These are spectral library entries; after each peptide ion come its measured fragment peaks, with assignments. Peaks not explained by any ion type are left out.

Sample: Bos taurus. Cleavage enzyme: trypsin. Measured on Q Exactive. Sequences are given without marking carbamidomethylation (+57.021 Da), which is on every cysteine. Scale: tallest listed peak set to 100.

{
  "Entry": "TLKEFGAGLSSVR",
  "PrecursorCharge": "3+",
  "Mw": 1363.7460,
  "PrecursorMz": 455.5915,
  "productMz": [120.082, 175.120, 187.145, 215.140, 257.162, 274.188, 361.221, 448.253, 462.236, 561.338, 575.817, 618.359, 676.369, 689.397, 746.418, 786.418, 804.428, 893.487],
  "rel": [11.60, 22.31, 27.81, 7.55, 3.94, 5.01, 18.35, 100.00, 3.74, 11.97, 6.34, 35.35, 8.00, 4.07, 4.53, 6.71, 14.98, 4.87],
  "label": ["imm(F)", "y1", "a2", "b2", "y2-NH3", "y2", "y3", "y4", "int KEFG", "y5", "y11^2", "y6", "b6", "y7", "y8", "b8-H2O", "b8", "y9"]
}
Reliability: firm, 99%

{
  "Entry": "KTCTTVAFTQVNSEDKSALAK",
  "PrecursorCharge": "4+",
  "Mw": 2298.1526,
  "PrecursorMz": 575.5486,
  "productMz": [101.072, 120.082, 129.103, 147.113, 200.140, 201.124, 218.151, 581.311, 592.277, 645.341, 691.347, 695.865, 744.374, 762.383, 769.398, 804.917, 909.454, 948.505, 1062.547, 1161.615],
  "rel": [20.86, 100.00, 74.57, 27.05, 11.82, 14.50, 15.80, 20.80, 31.08, 14.75, 38.73, 27.85, 12.72, 34.46, 24.29, 11.28, 15.15, 16.35, 31.34, 19.55],
  "label": ["imm(Q)", "imm(F)", "y1-H2O", "y1", "y2-H2O", "y2-NH3", "y2", "y11^2", "b5", "y12^2", "b6", "y13^2", "b7-H2O", "b7", "y14^2", "y15^2", "b8", "y9", "y10", "y11"]
}
Reliability: firm, 99%